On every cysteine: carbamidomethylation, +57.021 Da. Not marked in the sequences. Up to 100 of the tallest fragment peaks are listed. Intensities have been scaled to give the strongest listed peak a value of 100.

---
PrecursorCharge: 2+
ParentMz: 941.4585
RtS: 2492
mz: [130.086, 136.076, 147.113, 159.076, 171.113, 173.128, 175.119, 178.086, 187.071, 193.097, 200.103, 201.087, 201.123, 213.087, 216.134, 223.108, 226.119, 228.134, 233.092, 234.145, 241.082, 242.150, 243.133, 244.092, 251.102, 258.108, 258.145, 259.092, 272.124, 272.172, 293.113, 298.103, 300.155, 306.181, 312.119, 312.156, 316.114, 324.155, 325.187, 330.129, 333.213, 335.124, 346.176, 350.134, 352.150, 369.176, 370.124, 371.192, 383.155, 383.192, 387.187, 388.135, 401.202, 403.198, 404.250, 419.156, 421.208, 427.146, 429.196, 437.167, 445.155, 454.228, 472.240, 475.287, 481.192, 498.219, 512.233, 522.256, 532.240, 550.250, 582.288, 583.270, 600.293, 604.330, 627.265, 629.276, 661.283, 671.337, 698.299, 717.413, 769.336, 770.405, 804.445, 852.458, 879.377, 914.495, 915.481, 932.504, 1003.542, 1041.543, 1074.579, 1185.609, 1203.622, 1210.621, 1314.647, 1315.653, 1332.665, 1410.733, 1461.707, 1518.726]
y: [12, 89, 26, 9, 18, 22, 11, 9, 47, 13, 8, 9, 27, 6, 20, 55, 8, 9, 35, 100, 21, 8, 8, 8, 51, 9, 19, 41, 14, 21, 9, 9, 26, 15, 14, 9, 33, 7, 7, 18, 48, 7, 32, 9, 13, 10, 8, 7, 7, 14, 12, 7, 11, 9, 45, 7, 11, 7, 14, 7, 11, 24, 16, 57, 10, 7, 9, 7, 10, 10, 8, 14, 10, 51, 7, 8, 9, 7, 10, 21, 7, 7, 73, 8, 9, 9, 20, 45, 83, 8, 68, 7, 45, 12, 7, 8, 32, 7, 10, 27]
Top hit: YSLGEEEAAQSIEAAVSK, 0.99
Modified residues: none
Formula: C80H128N20O32
Calculated monoisotopic mass: 1880.9004 Da
Precursor error: +1.1 ppm
Intensity explained: 80%
Bonds covered: 16 of 17
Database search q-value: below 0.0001
Source protein: 3-isopropylmalate dehydrogenase (leuB, B6ELJ9)
Location: 312-329
Protein's organism: Aliivibrio salmonicida
Peaks accounted for: 234.145 y2 | 136.076 imm Y | 1003.542 y10 | 804.445 y8 | 1074.579 y11 | 475.287 y5 | 223.108 a2 | 604.330 y6 | 251.102 b2 | 333.213 y3 | 187.071 internal GE | 404.250 y4 | 932.504 y9 | 1203.622 y12 | 259.092 internal EE | 233.092 b2-18 | 316.114 internal GEE | 346.176 b3-18 | 1332.665 y13 | 1518.726 y15 | 201.123 internal SL | 300.155 internal LGE | 147.113 y1 | 173.128 internal SL-28 | 241.082 internal EE-18 | 717.413 y7 | 915.481 y9-17 | 216.134 y2-18 | 258.145 internal SLG | 330.129 internal EEA | 171.113 internal LG | 272.124 internal EAA | 312.119 internal EEA-18 | 429.196 internal LGEE | 130.086 y1-17 | 387.187 internal SLGE | 421.208 b4 | 445.155 internal GEEE | 401.202 internal SIEA | 532.240 b5-18 | 1461.707 y14 | 550.250 b5 | 159.076 internal GE-28 | 298.103 internal GEE-18 | 661.283 b6-18 | 914.495 y9-18 | 201.087 internal EA | 403.198 b4-18 | 879.377 b8 | 1315.653 y13-18 M+1 | 243.133 internal IE | 370.124 internal EEE-18 | 242.150 internal AAV | 200.103 internal AQ | 371.192 internal EAAV | 1314.647 y13-18 | 522.256 a5 | 1185.609 y12-18 | 388.135 internal EEE

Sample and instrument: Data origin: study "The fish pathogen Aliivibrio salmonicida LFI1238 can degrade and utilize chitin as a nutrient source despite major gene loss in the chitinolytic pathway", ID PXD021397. Material from Aliivibrio salmonicida LFI1238 was analysed. Recorded for this sample: strain: LFI1238; medium: minimal medium with 1% beta-chitin as sole carbon source; time: mid-exponential phase. Proteolysis was carried out with trypsin. Fragmentation was carried out by HCD, with Q Exactive as the instrument.